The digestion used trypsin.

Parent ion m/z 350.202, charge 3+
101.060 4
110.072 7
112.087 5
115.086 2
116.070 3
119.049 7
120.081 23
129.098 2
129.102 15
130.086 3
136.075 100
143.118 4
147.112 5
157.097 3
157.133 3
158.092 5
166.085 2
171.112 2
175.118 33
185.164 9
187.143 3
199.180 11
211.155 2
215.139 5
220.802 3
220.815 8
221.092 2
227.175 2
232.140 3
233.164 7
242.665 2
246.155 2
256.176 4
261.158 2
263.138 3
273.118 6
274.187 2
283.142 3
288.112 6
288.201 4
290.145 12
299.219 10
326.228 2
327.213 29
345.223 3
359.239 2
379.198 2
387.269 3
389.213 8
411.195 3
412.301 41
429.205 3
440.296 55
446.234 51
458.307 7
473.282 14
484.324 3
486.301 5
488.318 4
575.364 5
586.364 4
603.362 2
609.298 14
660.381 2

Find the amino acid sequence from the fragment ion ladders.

Neutral mass 1047.584 Da (precursor m/z 350.202, 3+).

Take water plus a proton (19.018) as the start and read the y series from the C-terminus:
y1 175.118: +156.100 = R
y2 290.145: +115.027 = D
y3 389.213: +99.068 = V
y4 446.234: +57.021 = G
y5 609.298: +163.064 = Y
From the last y ion to the whole peptide (MH+): 439.29 = an open gap

b-ion series, N-terminus onward, starting at 1.007 (a proton):
b2 256.176: +255.169 = a gap, perhaps R + V
b3 327.213: +71.037 = A
b4 440.296: +113.083 = L/I
b5 603.362: +163.066 = Y
b6 660.381: +57.019 = G
The last b ion falls 370.20 short of MH+ minus water, which corresponds to an open gap

What the steps support is <gap 255.169>ALYGVDR; they leave the rest open. Any L could be I.

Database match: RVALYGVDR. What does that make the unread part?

Gap 255.169 -> RV (255.170)
Total: 1047.583 Da calculated, 1047.584 Da from the precursor.

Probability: 99%
Assignments: immonium R-NH3 at 112.087 | b2-NH3^2 at 120.081 | int(GV-CO) at 129.102 | immonium Y at 136.075 | int(VA-CO) at 143.118 | int(GV) at 157.097 | y1-NH3 at 158.092 | int(VA) at 171.112 | y1 at 175.118 | int(YG) at 221.092 | b2 at 256.176 | y2-NH3 at 273.118 | y2 at 290.145 | a3 at 299.219 | b3 at 327.213 | y3 at 389.213 | a4 at 412.301 | y4-NH3 at 429.205 | b4 at 440.296 | y4 at 446.234 | a5 at 575.364 | b5 at 603.362 | y5 at 609.298 | b6 at 660.381